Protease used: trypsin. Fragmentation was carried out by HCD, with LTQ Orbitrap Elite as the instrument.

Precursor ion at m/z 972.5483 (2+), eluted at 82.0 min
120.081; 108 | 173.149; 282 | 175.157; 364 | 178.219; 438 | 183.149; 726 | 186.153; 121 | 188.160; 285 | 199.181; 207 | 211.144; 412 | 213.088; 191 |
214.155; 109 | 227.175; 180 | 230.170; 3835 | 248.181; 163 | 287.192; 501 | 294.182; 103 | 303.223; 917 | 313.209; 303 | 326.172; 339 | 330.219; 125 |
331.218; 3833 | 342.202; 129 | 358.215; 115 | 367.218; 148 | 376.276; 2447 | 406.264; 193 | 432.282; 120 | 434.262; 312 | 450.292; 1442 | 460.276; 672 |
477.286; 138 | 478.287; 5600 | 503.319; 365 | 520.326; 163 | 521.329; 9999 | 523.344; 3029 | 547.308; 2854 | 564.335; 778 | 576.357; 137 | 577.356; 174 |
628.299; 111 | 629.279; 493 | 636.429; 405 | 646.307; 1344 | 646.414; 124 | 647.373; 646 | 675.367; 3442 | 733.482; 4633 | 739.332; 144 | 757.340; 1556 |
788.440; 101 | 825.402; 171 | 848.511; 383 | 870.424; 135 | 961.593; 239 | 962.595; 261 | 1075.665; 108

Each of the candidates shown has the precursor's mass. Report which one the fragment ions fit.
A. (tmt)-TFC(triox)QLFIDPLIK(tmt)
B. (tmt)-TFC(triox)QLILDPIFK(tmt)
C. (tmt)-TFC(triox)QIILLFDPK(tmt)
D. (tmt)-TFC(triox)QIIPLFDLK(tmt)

B. Count the b and y ions that match: 6 for A, 11 for B, 8 for C and 7 for D.

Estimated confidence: 90%
Assigned peaks:
y1 376.276
y2 523.344
y3 636.429
y4 733.482
y5 848.511
y6 961.593
b1 331.218
b2 478.287
b3 629.279
b4 757.340
b5 870.424
b2-H2O 460.276
b4-H2O 739.332
a1 303.223
a2 450.292
internal PI-CO 183.149
internal LI-CO 199.181
internal PI 211.144
internal DP 213.088
internal LI 227.175
internal LDP 326.172
internal ILD 342.202
internal PIF 358.215
imm(F) 120.081
whole tag 230.170
y6 iso1 962.595